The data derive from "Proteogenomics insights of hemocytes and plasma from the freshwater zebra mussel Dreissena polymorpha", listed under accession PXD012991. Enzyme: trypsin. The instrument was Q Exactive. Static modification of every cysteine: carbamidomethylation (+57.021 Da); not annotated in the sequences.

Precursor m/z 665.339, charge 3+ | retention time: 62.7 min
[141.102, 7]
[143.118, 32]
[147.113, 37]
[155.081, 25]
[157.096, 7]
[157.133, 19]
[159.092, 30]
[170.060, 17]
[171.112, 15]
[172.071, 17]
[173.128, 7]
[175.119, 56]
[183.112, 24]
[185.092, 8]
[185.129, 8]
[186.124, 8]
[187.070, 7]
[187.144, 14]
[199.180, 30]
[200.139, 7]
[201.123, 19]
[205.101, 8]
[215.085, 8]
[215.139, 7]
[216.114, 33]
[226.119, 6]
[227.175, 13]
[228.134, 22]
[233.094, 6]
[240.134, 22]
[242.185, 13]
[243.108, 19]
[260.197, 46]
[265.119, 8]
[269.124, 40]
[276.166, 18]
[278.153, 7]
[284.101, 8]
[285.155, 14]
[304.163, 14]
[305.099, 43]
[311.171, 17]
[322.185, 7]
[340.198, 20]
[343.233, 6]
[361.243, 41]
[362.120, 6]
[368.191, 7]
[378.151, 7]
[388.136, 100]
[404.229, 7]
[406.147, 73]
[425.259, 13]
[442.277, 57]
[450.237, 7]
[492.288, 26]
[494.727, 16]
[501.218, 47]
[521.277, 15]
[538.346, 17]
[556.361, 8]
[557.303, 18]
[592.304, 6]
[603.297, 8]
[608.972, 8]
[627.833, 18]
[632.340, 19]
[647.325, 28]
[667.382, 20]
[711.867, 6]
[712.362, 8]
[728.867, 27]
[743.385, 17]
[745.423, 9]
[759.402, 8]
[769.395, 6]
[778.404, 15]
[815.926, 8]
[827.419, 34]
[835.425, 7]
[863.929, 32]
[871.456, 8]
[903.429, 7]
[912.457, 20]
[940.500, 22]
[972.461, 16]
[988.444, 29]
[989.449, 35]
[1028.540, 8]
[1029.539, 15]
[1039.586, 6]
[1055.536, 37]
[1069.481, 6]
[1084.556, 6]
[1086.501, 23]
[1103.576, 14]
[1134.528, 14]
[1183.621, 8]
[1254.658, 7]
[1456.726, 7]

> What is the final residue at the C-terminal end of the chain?
That is arginine (R).

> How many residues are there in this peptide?
Peptide length = 18 residues.

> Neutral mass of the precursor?
1992.995 Da, obtained as 3 × (m/z − 1.00728).

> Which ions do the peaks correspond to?
* 175.12 = y1 +R
* 425.26 = y3 +LH
* 538.35 = y4 +L
* 667.38 = y5 +E
* 827.42 = y6 +C
* 940.50 = y7 +L
* 1055.54 = y8 +D
* 1183.62 = y9 +K
* 1254.66 = y10 +A
* 627.83 = y10++
* 1456.73 = y12 +SD
* 728.87 = y12++
* 778.40 = y13++ +V
* 835.43 = y14++ +N
* 863.93 = y15++ +G
* 912.46 = y16++ +P
* 171.11 = b2 +GL
* 769.40 = y13-H2O++
* 521.28 = b6-NH3
* 143.12 = a2
* 269.12 = int(PGN)
* 368.19 = int(PGNV)

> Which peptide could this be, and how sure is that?
- GLPGNVSDAKDLCELLHR, probability 0.90

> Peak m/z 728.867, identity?
The signal at m/z 728.867 is annotated y12++: the last 12 residues (SDAKDLCELLHR), charge 2+.

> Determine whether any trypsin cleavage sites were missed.
n = 1; after K10.

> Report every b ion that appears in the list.
b2.